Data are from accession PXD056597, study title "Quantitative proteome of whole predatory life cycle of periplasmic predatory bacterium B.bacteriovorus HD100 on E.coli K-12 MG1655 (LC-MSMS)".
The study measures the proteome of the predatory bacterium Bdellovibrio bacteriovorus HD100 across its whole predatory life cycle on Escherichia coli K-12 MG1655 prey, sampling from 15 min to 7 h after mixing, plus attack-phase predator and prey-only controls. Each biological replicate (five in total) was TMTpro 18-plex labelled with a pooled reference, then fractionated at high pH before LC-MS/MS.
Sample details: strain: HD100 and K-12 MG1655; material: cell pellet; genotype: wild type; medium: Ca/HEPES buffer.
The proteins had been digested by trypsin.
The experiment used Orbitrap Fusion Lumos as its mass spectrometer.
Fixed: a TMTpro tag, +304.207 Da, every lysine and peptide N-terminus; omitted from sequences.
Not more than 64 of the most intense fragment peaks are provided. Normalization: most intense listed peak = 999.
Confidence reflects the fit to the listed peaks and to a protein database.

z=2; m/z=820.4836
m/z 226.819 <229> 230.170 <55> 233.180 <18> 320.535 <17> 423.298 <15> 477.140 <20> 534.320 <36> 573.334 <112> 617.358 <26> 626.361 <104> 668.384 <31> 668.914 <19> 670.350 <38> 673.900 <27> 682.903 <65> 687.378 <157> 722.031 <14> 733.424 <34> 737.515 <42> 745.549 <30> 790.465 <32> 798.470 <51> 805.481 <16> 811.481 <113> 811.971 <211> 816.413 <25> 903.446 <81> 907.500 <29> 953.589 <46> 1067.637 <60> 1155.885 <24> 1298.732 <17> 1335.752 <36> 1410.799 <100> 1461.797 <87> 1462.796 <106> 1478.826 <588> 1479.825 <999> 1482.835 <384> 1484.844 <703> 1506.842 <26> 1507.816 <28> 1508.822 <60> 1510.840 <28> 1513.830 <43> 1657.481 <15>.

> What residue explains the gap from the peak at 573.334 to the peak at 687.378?
Gap of 114.044 observed, consistent with residue mass 114.043 for asparagine (N).

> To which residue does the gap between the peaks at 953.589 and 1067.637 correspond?
gap=114.048; residue=asparagine (N); residue mass=114.043

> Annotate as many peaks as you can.
y5+ 573.334
y6+ +N 687.378
y7+ +E 816.413
y8+ +S 903.446
b1+ +K 737.515
b3+ +SE 953.589
b4+ +N 1067.637
b4++ 534.320
b6++ +PS 626.361
b7++ +I 682.903
b8++ +T 733.424
y6-NH3+ 670.350
b6-H2O++ 617.358
b7-H2O++ 673.900
p-H2O++ 811.481
p-NH3++ 811.971

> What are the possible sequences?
{"KSENPSITR": 0.99}

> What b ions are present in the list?
b1, b3, b4, b6, b7 and b8.